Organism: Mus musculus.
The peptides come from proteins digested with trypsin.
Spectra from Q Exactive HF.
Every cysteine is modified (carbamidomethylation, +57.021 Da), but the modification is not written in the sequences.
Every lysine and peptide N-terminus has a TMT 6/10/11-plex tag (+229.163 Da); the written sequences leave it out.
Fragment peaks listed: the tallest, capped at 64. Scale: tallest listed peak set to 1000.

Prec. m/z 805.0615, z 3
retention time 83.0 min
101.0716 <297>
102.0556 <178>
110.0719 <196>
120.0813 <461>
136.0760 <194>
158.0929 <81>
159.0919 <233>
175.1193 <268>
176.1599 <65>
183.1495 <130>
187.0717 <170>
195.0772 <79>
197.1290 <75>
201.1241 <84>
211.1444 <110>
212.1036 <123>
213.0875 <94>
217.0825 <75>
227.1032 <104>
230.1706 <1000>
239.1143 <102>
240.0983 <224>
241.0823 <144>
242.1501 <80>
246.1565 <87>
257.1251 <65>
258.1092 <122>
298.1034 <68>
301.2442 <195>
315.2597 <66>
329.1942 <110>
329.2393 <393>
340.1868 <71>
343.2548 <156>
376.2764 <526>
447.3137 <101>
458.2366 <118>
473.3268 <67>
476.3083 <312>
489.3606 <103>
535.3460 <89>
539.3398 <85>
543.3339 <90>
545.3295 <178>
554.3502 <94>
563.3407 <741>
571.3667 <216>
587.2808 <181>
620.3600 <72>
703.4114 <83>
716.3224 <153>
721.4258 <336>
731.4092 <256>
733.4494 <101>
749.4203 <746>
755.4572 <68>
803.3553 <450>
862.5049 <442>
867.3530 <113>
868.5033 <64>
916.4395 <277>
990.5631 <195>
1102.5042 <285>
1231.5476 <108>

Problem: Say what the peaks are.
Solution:
230.1706 whole tag
749.4203 b4
563.3407 b3
120.0813 Imm-F
803.3553 y7-CH4SO
862.5049 b5
329.2393 b1
721.4258 a4
476.3083 b2
101.0716 Imm-Q
1102.5042 y10-CH4SO
916.4395 y8-CH4SO
175.1193 y1
731.4092 b4-H2O
159.0919 Imm-W
990.5631 b6
301.2442 a1
587.2808 y5-CH4SO
545.3295 b3-H2O
102.0556 Imm-E
716.3224 y6-CH4SO
458.2366 y4-CH4SO
867.3530 y7
329.1942 y3-CH4SO
1231.5476 y11-CH4SO
535.3460 a3
246.1565 y2
158.0929 y1-NH3

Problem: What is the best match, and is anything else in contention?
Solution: VFSWLQQEGELSEEEM(+15.99)AR (prob. 0.99)

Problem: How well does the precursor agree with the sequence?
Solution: Theoretical m/z = 805.0563, thus error = +6.5 ppm.

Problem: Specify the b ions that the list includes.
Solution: b1, b2, b3, b4, b5 and b6.